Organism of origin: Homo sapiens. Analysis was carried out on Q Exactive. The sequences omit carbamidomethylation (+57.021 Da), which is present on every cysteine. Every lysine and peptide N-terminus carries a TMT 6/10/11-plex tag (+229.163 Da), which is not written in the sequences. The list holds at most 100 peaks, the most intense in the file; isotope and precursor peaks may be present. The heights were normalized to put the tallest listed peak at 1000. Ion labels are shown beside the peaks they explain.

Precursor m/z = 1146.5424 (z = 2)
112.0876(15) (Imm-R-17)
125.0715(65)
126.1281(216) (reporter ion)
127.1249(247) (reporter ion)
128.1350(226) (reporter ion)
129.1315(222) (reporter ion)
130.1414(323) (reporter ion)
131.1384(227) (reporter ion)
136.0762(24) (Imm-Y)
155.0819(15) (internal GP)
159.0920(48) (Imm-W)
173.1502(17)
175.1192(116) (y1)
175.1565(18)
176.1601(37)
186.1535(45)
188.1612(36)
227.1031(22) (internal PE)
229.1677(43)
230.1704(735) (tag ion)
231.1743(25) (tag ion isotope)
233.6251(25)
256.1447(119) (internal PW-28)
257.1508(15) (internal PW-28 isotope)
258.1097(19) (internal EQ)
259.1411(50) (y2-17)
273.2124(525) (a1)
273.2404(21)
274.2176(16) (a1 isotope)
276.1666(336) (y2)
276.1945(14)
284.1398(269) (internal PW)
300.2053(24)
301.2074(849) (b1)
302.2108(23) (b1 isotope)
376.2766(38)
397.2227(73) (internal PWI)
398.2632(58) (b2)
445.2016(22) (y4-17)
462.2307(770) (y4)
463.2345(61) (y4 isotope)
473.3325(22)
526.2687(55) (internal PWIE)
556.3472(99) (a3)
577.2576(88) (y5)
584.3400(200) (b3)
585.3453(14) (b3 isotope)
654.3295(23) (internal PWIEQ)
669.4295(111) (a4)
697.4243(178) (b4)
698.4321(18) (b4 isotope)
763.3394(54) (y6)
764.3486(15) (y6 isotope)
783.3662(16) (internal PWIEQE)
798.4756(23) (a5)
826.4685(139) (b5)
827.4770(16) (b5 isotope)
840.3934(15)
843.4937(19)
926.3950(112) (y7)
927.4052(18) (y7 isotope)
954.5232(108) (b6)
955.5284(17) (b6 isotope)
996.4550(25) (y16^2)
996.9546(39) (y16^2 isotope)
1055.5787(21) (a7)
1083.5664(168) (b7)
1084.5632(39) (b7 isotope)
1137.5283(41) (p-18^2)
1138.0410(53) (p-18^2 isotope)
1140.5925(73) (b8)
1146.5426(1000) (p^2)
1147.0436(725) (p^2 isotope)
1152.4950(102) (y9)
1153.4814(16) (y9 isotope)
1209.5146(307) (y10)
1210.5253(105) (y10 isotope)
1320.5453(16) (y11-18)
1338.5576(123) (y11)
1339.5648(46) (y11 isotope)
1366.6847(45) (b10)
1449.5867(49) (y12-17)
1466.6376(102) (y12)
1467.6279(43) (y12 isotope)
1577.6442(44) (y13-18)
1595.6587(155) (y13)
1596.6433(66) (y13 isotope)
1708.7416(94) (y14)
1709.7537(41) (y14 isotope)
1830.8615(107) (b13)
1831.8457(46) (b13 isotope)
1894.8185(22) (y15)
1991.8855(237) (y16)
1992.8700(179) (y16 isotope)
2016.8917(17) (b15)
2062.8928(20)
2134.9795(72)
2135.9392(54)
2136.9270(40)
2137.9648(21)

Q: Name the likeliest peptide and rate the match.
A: APWIEQEGPEYWDGETR
Est. probability: 0.99

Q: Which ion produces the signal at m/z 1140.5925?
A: Identity of m/z 1140.5925: b8 - the first 8 residues (APWIEQEG), charge 1+.

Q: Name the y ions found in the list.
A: y1, y2, y4, y5, y6, y7, y9, y10, y11, y12, y13, y14, y15 and y16.